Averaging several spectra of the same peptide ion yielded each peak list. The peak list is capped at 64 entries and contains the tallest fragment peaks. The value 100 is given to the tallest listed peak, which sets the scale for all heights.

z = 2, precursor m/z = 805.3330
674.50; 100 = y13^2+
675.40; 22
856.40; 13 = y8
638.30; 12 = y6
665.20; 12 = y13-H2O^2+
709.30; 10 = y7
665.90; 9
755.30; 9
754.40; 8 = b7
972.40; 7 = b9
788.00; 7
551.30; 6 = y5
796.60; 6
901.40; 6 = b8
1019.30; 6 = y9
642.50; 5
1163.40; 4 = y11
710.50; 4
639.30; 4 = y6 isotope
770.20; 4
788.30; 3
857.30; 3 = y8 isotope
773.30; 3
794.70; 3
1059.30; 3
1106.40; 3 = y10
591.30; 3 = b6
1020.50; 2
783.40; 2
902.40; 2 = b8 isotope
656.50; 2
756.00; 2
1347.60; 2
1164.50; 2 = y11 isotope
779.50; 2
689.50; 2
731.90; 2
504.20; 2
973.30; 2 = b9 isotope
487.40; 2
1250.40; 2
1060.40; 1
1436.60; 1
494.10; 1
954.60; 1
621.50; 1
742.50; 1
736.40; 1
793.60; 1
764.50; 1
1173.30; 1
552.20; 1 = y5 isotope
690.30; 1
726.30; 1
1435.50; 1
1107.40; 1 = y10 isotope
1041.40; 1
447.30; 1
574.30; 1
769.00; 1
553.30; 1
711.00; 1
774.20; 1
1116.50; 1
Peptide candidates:
* FDPSGSYFASGGM(+15.99)DR - confident
Molecular formula: C69H96N18O25S
Organism: Schizosaccharomyces pombe
Residues whose order the peaks leave open: F1-D2, P3-S4, G11-R15

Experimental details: The sample comes from Schizosaccharomyces pombe. The fragmentation method was CID. Low-resolution MS/MS; allow 0.5 m/z on fragment masses.